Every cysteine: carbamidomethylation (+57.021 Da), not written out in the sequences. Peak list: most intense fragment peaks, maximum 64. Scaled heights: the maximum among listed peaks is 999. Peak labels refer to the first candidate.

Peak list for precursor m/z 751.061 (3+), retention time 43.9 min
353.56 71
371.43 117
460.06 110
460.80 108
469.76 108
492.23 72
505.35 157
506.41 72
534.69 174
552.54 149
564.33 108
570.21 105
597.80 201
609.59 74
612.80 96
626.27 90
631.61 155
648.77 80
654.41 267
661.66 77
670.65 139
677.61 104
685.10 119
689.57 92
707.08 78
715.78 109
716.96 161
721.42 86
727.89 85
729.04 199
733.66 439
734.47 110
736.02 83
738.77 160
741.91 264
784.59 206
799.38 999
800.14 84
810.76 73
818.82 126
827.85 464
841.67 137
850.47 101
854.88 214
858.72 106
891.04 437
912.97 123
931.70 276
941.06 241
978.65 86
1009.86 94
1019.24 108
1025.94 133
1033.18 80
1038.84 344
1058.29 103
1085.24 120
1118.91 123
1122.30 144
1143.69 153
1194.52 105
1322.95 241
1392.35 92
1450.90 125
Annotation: 371.43 = y(3) +PVR, 654.41 = y(6) +GPE, 841.67 = y(15)++, 891.04 = y(16)++ +V, 505.35 = b(10)++, 597.80 = b(12)++ +LA, 1322.95 = b(13) +E, 1450.90 = b(14) +Q, 799.38 = b(15)++ +F, 827.85 = b(16)++ +G, 1038.84 = b(20)++, 716.96 = b(14)-H2O++
Call: SIGNVVDPNLLAEQFGPEPVR, probability 0.99
Modifications: none
Calculated mass: 2250.1644 Da
Explained intensity: 36%
Bonds covered: 10 of 20

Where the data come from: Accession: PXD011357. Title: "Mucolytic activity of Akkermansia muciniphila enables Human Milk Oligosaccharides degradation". Organism: Akkermansia muciniphila ATCC BAA-835. Sample details: strain: Muc T (ATCC BAA-835); material: cells; genotype: wild type; medium: basal medium with 0.5% purified mucin; time: 15 h. Digestion enzyme: trypsin. Setup: LTQ Orbitrap, CID. Low-resolution MS/MS; allow 0.5 m/z on fragment masses.